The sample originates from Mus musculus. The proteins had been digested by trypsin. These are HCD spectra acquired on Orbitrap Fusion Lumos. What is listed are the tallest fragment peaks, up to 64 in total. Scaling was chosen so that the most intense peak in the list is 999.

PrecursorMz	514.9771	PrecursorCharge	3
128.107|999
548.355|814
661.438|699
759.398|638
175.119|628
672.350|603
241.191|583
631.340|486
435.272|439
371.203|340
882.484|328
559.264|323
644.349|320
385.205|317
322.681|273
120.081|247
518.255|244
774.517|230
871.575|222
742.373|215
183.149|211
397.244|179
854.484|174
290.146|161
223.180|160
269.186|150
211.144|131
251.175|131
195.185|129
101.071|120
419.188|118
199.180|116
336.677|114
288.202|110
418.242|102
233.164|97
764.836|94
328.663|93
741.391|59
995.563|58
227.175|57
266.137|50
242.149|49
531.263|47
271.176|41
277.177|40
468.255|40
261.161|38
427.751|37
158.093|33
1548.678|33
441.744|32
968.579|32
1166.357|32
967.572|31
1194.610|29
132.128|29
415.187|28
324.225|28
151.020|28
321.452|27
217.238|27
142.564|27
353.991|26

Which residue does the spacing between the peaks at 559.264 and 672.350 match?
The spacing comes out at 113.086. That corresponds to leucine or isoleucine (L/I), residue mass 113.084.

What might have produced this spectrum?
1) LREC(cam)LPLIIFLR | near certain

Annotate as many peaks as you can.
immonium F at 120.081; y1-NH3+ at 158.093; y1+ at 175.119; LP-CO internal at 183.149; LI-CO internal at 199.180; LP internal at 211.144; LI internal at 227.175; IF-CO internal at 233.164; IF internal at 261.161; y2-NH3+ at 271.176; y2+ at 288.202; LPL internal at 324.225; b5++ at 336.677; b6++ at 385.205; y3-NH3+ at 418.242; y3+ at 435.272; b7++ at 441.744; y4+ at 548.355; b4+ at 559.264; a5+ at 644.349; y5+ at 661.438; b5+ at 672.350; y6+ at 774.517; a7+ at 854.484; y7+ at 871.575; b7+ at 882.484; a8+ at 967.572; a8+ isotope at 968.579; b8+ at 995.563

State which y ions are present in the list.
y1, y2, y3, y4, y5, y6 and y7.